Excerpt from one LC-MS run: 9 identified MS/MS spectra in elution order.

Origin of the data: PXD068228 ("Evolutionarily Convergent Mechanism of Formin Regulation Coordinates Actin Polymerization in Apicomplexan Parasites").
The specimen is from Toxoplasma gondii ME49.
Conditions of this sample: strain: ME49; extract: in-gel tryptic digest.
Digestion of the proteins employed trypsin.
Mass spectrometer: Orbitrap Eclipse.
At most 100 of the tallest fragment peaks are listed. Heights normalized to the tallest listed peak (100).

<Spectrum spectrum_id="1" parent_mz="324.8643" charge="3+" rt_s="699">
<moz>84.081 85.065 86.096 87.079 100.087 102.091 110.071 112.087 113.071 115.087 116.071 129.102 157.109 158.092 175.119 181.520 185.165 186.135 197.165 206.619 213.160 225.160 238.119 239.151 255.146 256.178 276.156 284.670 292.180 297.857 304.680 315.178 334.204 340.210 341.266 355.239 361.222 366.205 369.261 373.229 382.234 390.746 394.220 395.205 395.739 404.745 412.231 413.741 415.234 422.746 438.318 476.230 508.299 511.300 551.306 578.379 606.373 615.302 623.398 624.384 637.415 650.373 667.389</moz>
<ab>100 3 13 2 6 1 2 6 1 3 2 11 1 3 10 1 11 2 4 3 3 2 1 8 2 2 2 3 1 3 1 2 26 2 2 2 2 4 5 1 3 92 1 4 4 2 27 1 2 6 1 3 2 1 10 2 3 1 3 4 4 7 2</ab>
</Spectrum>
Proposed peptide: KLVRPGM[Oxidation]R, probability 90%
Mods: oxidation on M7 | Error: +1.2 ppm | Matched intensity: 66% | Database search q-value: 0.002 | Protein's organism: Toxoplasma gondii | Order taken from the database: V3-R4, P5-M7
Peak assignments: 175.12 (y1) | 476.23 (y4) | 366.21 (y6²⁺) | 422.75 (y7²⁺) | 157.11 (y1-H2O) | 158.09 (y1-NH3) | 315.18 (y3-CH4SO) | 412.23 (y4-CH4SO) | 615.30 (y5-NH3) | 334.20 (y6-CH4SO²⁺) | 390.75 (y7-CH4SO²⁺) | 225.16 (b2-NH3) | 84.08 (immonium K-NH3) | 86.10 (immonium L/I) | 112.09 (immonium R-NH3)

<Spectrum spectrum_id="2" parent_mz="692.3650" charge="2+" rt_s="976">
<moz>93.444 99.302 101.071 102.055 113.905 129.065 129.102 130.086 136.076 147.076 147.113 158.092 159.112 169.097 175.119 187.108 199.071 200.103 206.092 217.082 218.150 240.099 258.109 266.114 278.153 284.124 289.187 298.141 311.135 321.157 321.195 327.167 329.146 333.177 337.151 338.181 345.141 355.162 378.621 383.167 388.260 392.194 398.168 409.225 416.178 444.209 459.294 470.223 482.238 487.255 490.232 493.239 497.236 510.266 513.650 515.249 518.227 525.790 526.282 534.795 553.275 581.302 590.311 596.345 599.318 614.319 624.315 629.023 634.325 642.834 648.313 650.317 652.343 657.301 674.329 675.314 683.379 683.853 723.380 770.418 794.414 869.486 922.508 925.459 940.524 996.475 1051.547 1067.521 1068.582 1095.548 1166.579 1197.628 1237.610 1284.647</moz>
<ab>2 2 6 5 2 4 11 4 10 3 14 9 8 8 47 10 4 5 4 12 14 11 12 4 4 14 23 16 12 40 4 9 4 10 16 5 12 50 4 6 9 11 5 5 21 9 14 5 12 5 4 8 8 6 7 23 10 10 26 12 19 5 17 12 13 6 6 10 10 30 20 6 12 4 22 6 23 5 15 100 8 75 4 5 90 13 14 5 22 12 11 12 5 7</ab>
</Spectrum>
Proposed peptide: VSEQAVSSHAVAAK, probability 99%
Mods: none | Error: +0.0 ppm | Matched intensity: 64% | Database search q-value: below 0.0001 | Protein's organism: Toxoplasma gondii | Order taken from the database: none
Peak assignments: 147.11 (y1) | 218.15 (y2) | 289.19 (y3) | 388.26 (y4) | 459.29 (y5) | 596.35 (y6) | 683.38 (y7) | 770.42 (y8) | 869.49 (y9) | 940.52 (y10) | 1068.58 (y11) | 534.80 (y11²⁺) | 1197.63 (y12) | 599.32 (y12²⁺) | 1284.65 (y13) | 642.83 (y13²⁺) | 187.11 (b2) | 444.21 (b4) | 515.25 (b5) | 614.32 (b6) | 996.48 (b10) | 1095.55 (b11) | 1166.58 (b12) | 1237.61 (b13) | 129.10 (y1-H2O) | 130.09 (y1-NH3) | 922.51 (y10-H2O) | 1051.55 (y11-NH3) | 525.79 (y11-H2O²⁺) | 526.28 (y11-NH3²⁺) | 590.31 (y12-H2O²⁺) | 634.33 (y13-NH3²⁺) | 169.10 (b2-H2O) | 298.14 (b3-H2O) | 497.24 (b5-H2O) | 490.23 (b10-NH3²⁺) | 159.11 (a2) | 487.26 (a5) | 683.85 (prec-NH3²⁺) | 199.07 (int SE-H2O) | 200.10 (int QA) | 217.08 (int SE) | 240.10 (int EQ-H2O) | 258.11 (int EQ) | 311.14 (int EQA-H2O) | 329.15 (int EQA) | 345.14 (int SEQ) | 383.17 (int SSHA) | 416.18 (int SEQA) | 101.07 (immonium Q) | 102.06 (immonium E)

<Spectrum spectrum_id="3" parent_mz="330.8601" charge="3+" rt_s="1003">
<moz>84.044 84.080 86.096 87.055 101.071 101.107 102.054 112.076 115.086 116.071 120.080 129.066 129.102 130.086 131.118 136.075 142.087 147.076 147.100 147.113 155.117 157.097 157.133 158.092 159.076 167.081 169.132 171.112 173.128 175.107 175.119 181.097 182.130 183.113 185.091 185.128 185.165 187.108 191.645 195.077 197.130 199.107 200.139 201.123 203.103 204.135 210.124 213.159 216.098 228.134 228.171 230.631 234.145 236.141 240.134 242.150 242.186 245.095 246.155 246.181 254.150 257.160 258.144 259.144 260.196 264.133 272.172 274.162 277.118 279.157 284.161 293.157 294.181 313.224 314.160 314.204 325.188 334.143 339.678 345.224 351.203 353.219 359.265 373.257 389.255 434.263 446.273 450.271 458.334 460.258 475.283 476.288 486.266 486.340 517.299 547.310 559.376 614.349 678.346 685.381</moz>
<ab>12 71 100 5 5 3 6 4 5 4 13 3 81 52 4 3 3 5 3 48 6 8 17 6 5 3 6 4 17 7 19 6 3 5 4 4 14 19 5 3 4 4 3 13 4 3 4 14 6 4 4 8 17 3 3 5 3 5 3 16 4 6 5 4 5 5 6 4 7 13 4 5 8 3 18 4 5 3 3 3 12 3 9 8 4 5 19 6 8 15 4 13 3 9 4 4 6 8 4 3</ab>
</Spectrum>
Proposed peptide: LKAPM[Oxidation]SLSK, probability 98%
Mods: oxidation on M5 | Error: +0.5 ppm | Matched intensity: 45% | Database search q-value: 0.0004 | Protein's organism: Toxoplasma gondii | Order taken from the database: L1-K2, P4-M5, S6-L7
Peak assignments: 147.11 (y1) | 234.15 (y2) | 434.26 (y4) | 678.35 (y6) | 339.68 (y6²⁺) | 242.19 (b2) | 313.22 (b3) | 279.16 (b5²⁺) | 129.10 (y1-H2O) | 130.09 (y1-NH3) | 517.30 (y5-CH4SO) | 614.35 (y6-CH4SO) | 197.13 (b4-NH3²⁺) | 314.16 (b6-NH3²⁺) | 325.19 (prec-NH3³⁺) | 84.08 (immonium K-NH3) | 86.10 (immonium L/I) | 101.11 (immonium K)

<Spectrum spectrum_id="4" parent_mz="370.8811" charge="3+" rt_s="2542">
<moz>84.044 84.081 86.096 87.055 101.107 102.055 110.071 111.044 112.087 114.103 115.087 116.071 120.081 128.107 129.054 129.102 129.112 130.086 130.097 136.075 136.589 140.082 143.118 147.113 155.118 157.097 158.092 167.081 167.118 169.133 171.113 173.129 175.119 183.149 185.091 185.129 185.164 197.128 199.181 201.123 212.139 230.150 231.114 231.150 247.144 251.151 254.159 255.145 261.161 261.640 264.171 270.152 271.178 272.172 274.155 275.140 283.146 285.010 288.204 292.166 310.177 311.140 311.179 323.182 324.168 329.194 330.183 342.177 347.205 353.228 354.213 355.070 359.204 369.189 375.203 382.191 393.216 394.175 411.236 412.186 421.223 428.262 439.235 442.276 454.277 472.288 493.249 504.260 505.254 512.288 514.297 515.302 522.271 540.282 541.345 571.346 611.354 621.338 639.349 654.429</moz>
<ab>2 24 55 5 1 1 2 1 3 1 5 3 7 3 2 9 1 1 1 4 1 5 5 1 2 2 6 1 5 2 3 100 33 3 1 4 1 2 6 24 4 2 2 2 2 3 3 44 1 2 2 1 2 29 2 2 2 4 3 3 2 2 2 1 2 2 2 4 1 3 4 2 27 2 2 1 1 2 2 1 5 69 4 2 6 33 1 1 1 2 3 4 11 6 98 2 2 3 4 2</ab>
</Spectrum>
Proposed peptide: KYFTVLSPR, probability 99%
Mods: none | Error: -1.7 ppm | Matched intensity: 43% | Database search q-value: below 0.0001 | Protein's organism: Toxoplasma gondii | Order taken from the database: K1-Y2
Peak assignments: 175.12 (y1) | 272.17 (y2) | 136.59 (y2²⁺) | 359.20 (y3) | 472.29 (y4) | 292.17 (b2) | 439.24 (b3) | 540.28 (b4) | 639.35 (b5) | 158.09 (y1-NH3) | 254.16 (y2-H2O) | 255.15 (y2-NH3) | 342.18 (y3-NH3) | 454.28 (y4-H2O) | 274.16 (b2-H2O) | 275.14 (b2-NH3) | 421.22 (b3-H2O) | 522.27 (b4-H2O) | 261.64 (b4-H2O²⁺) | 621.34 (b5-H2O) | 101.11 (a1) | 264.17 (a2) | 411.24 (a3) | 512.29 (a4) | 611.35 (a5) | 394.18 (int YFT-H2O) | 412.19 (int YFT) | 84.08 (immonium K-NH3) | 86.10 (immonium L/I) | 112.09 (immonium R-NH3) | 120.08 (immonium F) | 129.11 (immonium R) | 136.08 (immonium Y)

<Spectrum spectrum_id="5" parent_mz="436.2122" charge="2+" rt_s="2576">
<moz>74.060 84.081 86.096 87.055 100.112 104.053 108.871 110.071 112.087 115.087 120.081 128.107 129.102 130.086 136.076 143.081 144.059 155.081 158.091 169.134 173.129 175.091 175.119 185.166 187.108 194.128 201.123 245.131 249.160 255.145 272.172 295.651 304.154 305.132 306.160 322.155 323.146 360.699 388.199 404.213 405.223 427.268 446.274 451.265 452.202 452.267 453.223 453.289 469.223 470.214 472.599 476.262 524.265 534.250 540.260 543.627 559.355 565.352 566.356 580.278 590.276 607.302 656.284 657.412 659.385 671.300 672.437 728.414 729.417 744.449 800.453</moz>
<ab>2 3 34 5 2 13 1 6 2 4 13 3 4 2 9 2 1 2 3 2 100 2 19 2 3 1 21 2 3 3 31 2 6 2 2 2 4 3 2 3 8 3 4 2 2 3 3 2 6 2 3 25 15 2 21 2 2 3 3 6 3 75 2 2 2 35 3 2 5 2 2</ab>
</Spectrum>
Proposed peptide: SLMAFM[Oxidation]R, probability 98%
Mods: oxidation on M6 | Error: +0.8 ppm | Matched intensity: 66% | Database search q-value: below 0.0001 | Protein's organism: Toxoplasma gondii | Order taken from the database: S1-L2
Peak assignments: 175.12 (y1) | 322.16 (y2) | 469.22 (y3) | 540.26 (y4) | 671.30 (y5) | 201.12 (b2) | 158.09 (y1-NH3) | 405.22 (y3-CH4SO) | 476.26 (y4-CH4SO) | 607.30 (y5-CH4SO) | 173.13 (a2) | 404.21 (prec-CH4SO²⁺) | 245.13 (int LM) | 86.10 (immonium L/I) | 104.05 (immonium M) | 112.09 (immonium R-NH3) | 120.08 (immonium F)

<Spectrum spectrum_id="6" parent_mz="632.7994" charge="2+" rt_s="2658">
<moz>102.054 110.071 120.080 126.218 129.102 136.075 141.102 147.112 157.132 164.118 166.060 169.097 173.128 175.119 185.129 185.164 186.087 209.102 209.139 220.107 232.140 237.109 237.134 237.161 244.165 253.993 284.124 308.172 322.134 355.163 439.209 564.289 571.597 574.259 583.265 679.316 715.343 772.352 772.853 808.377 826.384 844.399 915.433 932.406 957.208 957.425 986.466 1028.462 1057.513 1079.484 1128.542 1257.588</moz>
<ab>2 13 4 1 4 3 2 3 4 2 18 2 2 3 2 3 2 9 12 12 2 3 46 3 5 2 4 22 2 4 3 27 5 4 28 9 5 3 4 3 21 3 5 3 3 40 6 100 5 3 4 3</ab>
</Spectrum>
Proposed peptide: VHAMFDGFQGR, probability 99%
Mods: none | Error: +1.9 ppm | Matched intensity: 72% | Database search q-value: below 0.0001 | Protein's organism: Toxoplasma gondii | Order taken from the database: G7-Q9
Peak assignments: 175.12 (y1) | 232.14 (y2) | 564.29 (y5) | 679.32 (y6) | 826.38 (y7) | 957.43 (y8) | 1028.46 (y9) | 583.27 (y10²⁺) | 237.13 (b2) | 308.17 (b3) | 439.21 (b4) | 808.38 (y7-H2O) | 574.26 (y10-H2O²⁺) | 209.14 (a2) | 186.09 (int QG) | 209.10 (int HA) | 110.07 (immonium H) | 120.08 (immonium F)
Likely interfering peptide: LAPADATEAAAAENHGYPK/3 at m/z 632.97, with 147.11 (y1) | 185.13 (b2) | 244.17 (y2) | 844.40 (y7) | 915.43 (y8) | 986.47 (y9) | 1057.51 (y10) | 1128.54 (y11) | 1257.59 (y12)

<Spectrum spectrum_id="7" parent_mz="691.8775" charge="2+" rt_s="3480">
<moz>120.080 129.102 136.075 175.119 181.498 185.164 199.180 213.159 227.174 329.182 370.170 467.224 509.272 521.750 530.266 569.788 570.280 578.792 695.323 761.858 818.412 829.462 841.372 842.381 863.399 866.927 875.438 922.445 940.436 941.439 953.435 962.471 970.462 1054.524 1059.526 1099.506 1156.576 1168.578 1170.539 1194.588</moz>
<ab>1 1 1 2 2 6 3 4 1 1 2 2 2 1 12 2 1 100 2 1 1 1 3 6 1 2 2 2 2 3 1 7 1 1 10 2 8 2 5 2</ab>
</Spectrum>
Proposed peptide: LIPPSGQPSLSMR, probability 99%
Mods: none | Error: +1.2 ppm | Matched intensity: 74% | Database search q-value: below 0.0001 | Protein's organism: Toxoplasma gondii | Order taken from the database: Q7-M12
Peak assignments: 175.12 (y1) | 818.41 (y7) | 875.44 (y8) | 962.47 (y9) | 1059.53 (y10) | 530.27 (y10²⁺) | 1156.58 (y11) | 578.79 (y11²⁺) | 227.17 (b2) | 521.75 (y10-NH3²⁺) | 569.79 (y11-H2O²⁺) | 570.28 (y11-NH3²⁺) | 199.18 (a2) | 370.17 (int PSGQ) | 467.22 (int PPSGQ)

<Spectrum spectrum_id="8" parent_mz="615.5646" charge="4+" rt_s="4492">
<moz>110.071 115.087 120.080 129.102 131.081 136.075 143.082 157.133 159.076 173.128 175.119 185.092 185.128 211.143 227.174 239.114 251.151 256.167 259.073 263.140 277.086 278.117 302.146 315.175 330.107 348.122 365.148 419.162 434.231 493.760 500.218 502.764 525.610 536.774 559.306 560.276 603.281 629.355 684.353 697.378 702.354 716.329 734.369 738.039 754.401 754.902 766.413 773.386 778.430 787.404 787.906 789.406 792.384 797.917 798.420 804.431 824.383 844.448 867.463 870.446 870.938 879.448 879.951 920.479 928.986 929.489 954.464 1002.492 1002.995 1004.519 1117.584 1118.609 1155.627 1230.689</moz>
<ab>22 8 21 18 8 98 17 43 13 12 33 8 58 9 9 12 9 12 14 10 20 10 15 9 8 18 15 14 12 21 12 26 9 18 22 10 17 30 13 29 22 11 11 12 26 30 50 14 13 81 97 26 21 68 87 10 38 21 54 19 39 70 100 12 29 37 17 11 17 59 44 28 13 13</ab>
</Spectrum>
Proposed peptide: LAAAEM[Oxidation]VYSNYILHTHGFLHR, probability 99%
Mods: oxidation on M6 | Error: +3.1 ppm | Matched intensity: 70% | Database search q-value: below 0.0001 | Protein's organism: Toxoplasma gondii | Order taken from the database: L1-A2, A4-E5, G17-H20
Peak assignments: 175.12 (y1) | 629.36 (y5) | 315.18 (y5²⁺) | 766.41 (y6) | 867.46 (y7) | 434.23 (y7²⁺) | 1004.52 (y8) | 502.76 (y8²⁺) | 559.31 (y9²⁺) | 1230.69 (y10) | 697.38 (y11²⁺) | 754.40 (y12²⁺) | 797.92 (y13²⁺) | 879.45 (y14²⁺) | 928.99 (y15²⁺) | 1002.49 (y16²⁺) | 185.13 (b2) | 256.17 (b3) | 603.28 (b6) | 702.35 (b7) | 493.76 (y8-H2O²⁺) | 789.41 (y13-NH3²⁺) | 870.45 (y14-H2O²⁺) | 870.94 (y14-NH3²⁺) | 920.48 (y15-NH3²⁺) | 157.13 (a2) | 115.09 (int AA-CO) | 143.08 (int AA) | 227.17 (int IL) | 239.11 (int HT) | 251.15 (int LH) | 259.07 (int EM[Oxidation]-H2O) | 263.14 (int VY) | 277.09 (int EM[Oxidation]) | 348.12 (int AEM[Oxidation]) | 365.15 (int YSN) | 419.16 (int AAEM[Oxidation]) | 110.07 (immonium H) | 120.08 (immonium F) | 136.08 (immonium Y) | 754.90 (y12²⁺ M+1) | 798.42 (y13²⁺ M+1) | 879.95 (y14²⁺ M+1) | 929.49 (y15²⁺ M+1) | 1003.00 (y16²⁺ M+1)

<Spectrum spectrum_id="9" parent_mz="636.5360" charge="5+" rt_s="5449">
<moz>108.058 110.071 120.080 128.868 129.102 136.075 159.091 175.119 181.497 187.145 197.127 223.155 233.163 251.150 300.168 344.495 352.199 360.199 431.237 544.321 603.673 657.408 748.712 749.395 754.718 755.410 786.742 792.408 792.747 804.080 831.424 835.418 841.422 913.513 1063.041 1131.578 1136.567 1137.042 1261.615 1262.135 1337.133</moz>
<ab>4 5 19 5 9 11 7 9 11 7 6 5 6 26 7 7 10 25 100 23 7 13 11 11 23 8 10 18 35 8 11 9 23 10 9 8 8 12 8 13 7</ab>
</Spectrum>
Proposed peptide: LHTLAFDENNKLWVLGSHGELM[Oxidation]LLAANR, probability 90%
Mods: oxidation on M22 | Error: +1.3 ppm | Matched intensity: 62% | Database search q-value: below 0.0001 | Protein's organism: Toxoplasma gondii | Order taken from the database: L1-H2, L4-V14, L15-E20, A26-N27
Peak assignments: 175.12 (y1) | 360.20 (y3) | 431.24 (y4) | 544.32 (y5) | 657.41 (y6) | 749.40 (y14²⁺) | 251.15 (b2) | 352.20 (b3) | 1131.58 (b20²⁺) | 754.72 (b20³⁺) | 792.41 (b21³⁺) | 1261.62 (b22²⁺) | 223.16 (a2) | 300.17 (int LW) | 110.07 (immonium H) | 120.08 (immonium F) | 159.09 (immonium W) | 792.75 (b21³⁺ M+1)